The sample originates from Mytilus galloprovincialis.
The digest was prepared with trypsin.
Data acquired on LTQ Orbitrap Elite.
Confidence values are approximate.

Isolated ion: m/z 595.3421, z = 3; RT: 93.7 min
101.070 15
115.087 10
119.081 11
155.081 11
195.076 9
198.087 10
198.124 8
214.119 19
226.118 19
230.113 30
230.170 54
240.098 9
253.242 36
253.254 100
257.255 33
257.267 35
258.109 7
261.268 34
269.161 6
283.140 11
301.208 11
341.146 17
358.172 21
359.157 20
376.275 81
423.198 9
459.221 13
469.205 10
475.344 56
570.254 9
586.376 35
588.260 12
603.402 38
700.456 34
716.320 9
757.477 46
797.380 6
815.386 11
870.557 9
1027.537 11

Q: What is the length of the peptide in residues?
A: Number of residues: 14.

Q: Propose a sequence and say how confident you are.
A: TQQTEQVVLGPQVK(+229.16)
Confidence in the match: confident

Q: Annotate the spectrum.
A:
376.28	y1
475.34	y2
230.17	intact tag
757.48	y5
603.40	y3
586.38	y3-NH3
700.46	y4
230.11	b2
358.17	b3
359.16	internal-QTE
226.12	internal-PQ
341.15	b3-NH3
101.07	imm(Q)
459.22	b4
588.26	b5
283.14	internal-GPQ
815.39	b7
1027.54	b9
155.08	internal-GP
870.56	y6
716.32	b6
570.25	b5-H2O
240.10	internal-EQ-H2O
198.12	internal-PQ-CO
258.11	internal-EQ
797.38	b7-H2O

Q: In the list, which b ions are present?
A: b2, b3, b4, b5, b6, b7 and b9.

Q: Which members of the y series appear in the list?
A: y1, y2, y3, y4, y5 and y6.

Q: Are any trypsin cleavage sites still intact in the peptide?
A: None were missed.